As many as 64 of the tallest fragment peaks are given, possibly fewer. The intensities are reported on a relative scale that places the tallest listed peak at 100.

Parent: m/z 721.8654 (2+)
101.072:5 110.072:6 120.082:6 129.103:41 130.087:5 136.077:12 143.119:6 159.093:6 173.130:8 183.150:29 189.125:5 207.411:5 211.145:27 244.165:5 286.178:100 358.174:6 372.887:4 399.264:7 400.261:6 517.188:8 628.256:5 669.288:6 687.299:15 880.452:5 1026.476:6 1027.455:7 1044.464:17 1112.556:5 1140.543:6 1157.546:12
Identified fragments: 189.13 is y2; 286.18 is y3; 399.26 is y4; 517.19 is b6; 687.30 is b8; 1044.46 is b11; 1157.55 is b12; 669.29 is b8-H2O; 183.15 is int(LP-CO); 211.15 is int(LP); 358.17 is int(TQQ); 101.07 is Q immonium
Leading candidate: SGGDAEGLTQQLPLG
Confidence: probable
Molecular formula: C60H99N17O24; Bond coverage: 5 of 14; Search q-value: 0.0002; Protein match: Uncharacterized protein (C3Y92_20585, A0A4P6HS23); Position in protein: 130-144

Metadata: Recorded for this sample: material: cells; genotype: wild type; treatment: electron donor: ethanol; dose: 20 mM; medium: sulfate basal medium with cobalt and vitamin B12; time: mid-exponential phase. Digestion protease: trypsin. Tandem mass spectra were obtained on Orbitrap Exploris 480 by means of HCD fragmentation.